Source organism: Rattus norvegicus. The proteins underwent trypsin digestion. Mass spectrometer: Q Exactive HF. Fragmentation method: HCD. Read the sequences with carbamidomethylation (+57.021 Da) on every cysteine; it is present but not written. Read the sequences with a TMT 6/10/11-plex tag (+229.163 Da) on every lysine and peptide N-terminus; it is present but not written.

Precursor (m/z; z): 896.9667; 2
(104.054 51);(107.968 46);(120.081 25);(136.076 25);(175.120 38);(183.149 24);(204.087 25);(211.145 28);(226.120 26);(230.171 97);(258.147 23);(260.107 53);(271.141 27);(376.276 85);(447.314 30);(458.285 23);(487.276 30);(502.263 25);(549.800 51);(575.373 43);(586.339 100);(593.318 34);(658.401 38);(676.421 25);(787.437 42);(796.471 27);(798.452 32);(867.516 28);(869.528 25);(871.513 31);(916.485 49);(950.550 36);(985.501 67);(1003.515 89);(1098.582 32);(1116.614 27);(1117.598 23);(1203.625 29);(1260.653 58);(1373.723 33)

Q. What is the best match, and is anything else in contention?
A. LSEVEESISGLMQAA [99%]

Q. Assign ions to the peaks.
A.
imm. M: 104.054
whole tag: 230.171
internal ISG: 258.147
y3-H2O+: 271.141
b4+: 658.401
b5+: 787.437
b6+: 916.485
b7-H2O+: 985.501
b7+: 1003.515
b8-H2O+: 1098.582
b8+: 1116.614
b9+: 1203.625
b10+: 1260.653
b11+: 1373.723

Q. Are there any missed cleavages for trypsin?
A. No site was missed.

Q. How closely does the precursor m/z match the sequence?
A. The m/z should be 896.9636 in theory, so the error is +3.4 ppm.

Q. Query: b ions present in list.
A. b4, b5, b6, b7, b8, b9, b10 and b11.